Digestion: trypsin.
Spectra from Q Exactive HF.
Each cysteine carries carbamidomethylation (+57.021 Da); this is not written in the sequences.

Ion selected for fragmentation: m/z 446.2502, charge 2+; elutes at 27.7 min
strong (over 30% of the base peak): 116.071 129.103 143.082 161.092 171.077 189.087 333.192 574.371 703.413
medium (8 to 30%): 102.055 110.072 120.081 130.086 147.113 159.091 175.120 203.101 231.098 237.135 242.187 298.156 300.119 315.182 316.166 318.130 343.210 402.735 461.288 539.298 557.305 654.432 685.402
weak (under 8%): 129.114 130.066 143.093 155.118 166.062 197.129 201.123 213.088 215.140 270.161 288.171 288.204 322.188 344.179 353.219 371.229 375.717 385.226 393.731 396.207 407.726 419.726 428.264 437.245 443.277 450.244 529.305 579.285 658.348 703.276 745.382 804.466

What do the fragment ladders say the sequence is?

Precursor m/z 446.2502 at 2+ works out to 890.486 Da neutral mass.

y series, read from the C-terminus, starting from water plus a proton (19.018):
y1 147.113: +128.095 = K
y2 333.192: +186.079 = W
y3 461.288: +128.096 = K
y4 574.371: +113.083 = L/I
y5 703.413: +129.042 = E
y6 804.466: +101.053 = T
The gap from the last y ion to the whole peptide (MH+) is 87.03, which corresponds to S

From the N-terminus, the b series, with one proton (1.007) as its origin:
b2 189.087: +188.080 = tentatively G + M, or S + T, order unknown
b3 318.130: +129.043 = E
b ion 745.382: +427.252 = an unassigned stretch
Difference between MH+ less water and the last b ion: 128.10 = K

The assignment is STEIKWK, and calculation gives its mass as 890.486 Da. These steps cannot tell L from I.

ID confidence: 99%
Explained peaks: 102.055 (immonium E); 129.103 (y1-H2O+); 130.086 (y1-NH3+); 147.113 (y1+); 159.091 (immonium W); 161.092 (a2+); 171.077 (b2-H2O+); 189.087 (b2+); 203.101 (internal TE-CO); 213.088 (internal TE-H2O); 231.098 (internal TE); 242.187 (internal IK); 300.119 (b3-H2O+); 315.182 (y2-H2O+); 316.166 (y2-NH3+); 318.130 (b3+); 333.192 (y2+); 344.179 (internal TEI); 353.219 (internal EIK-H2O); 371.229 (internal EIK); 393.731 (y6-H2O++); 402.735 (y6++); 428.264 (internal IKW); 437.245 (p-H2O++); 443.277 (y3-H2O+); 461.288 (y3+); 557.305 (internal EIKW); 574.371 (y4+); 685.402 (y5-H2O+); 703.413 (y5+); 745.382 (b6+); 804.466 (y6+)